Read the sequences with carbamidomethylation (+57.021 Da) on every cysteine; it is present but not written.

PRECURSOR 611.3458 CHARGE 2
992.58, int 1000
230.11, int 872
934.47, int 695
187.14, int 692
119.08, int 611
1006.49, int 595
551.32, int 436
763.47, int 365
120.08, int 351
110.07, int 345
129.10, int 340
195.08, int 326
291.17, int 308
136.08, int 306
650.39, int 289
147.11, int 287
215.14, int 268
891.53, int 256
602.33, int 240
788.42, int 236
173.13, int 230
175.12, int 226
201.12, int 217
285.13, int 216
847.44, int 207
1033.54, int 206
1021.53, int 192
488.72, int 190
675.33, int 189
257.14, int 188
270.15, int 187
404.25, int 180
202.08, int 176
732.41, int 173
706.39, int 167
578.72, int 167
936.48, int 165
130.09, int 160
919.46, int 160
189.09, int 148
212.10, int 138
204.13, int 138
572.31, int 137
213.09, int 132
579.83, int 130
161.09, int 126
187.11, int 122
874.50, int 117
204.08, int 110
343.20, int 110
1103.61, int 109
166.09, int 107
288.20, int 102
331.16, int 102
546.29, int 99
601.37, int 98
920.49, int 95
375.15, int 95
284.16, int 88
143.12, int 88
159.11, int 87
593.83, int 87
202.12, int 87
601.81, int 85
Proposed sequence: TQTQLVFLSGK
Probability: 0.99
PTMs: none; Chemical formula: C55H92N14O17; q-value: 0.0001; Measured neutral mass: 1220.677 Da; Residues whose order the peaks leave open: T1-Q2
Identified fragments:
992.58, int 1000 (y9)
230.11, int 872 (b2)
934.47, int 695 (?)
187.14, int 692 (?)
119.08, int 611 (?)
1006.49, int 595 (?)
551.32, int 436 (y5)
763.47, int 365 (y7)
120.08, int 351 (immonium F)
110.07, int 345 (?)
129.10, int 340 (y1-H2O)
195.08, int 326 (?)
291.17, int 308 (y3)
136.08, int 306 (?)
650.39, int 289 (y6)
147.11, int 287 (y1)
215.14, int 268 (?)
891.53, int 256 (y8)
602.33, int 240 (?)
788.42, int 236 (?)
173.13, int 230 (?)
175.12, int 226 (?)
201.12, int 217 (?)
285.13, int 216 (?)
847.44, int 207 (?)
1033.54, int 206 (?)
1021.53, int 192 (?)
488.72, int 190 (?)
675.33, int 189 (?)
257.14, int 188 (?)
270.15, int 187 (?)
404.25, int 180 (y4)
202.08, int 176 (?)
732.41, int 173 (?)
706.39, int 167 (?)
578.72, int 167 (?)
936.48, int 165 (?)
130.09, int 160 (y1-NH3)
919.46, int 160 (?)
189.09, int 148 (?)
212.10, int 138 (b2-H2O)
204.13, int 138 (y2)
572.31, int 137 (b5)
213.09, int 132 (b2-NH3)
579.83, int 130 (?)
161.09, int 126 (?)
187.11, int 122 (y2-NH3)
874.50, int 117 (y8-NH3)
204.08, int 110 (?)
343.20, int 110 (int TQL)
1103.61, int 109 (y10-NH3)
166.09, int 107 (?)
288.20, int 102 (?)
331.16, int 102 (b3)
546.29, int 99 (?)
601.37, int 98 (?)
920.49, int 95 (?)
375.15, int 95 (?)
284.16, int 88 (?)
143.12, int 88 (?)
159.11, int 87 (?)
593.83, int 87 (?)
202.12, int 87 (a2)
601.81, int 85 (?)

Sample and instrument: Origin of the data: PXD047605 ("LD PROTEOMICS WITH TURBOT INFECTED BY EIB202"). Sample organism: Scophthalmus maximus. Experimental condition: material: liver lipid droplets; time: 48 hours post-injection; treatment: PBS injection (control). Enzyme: trypsin. Run on Q Exactive HF, fragmented with HCD.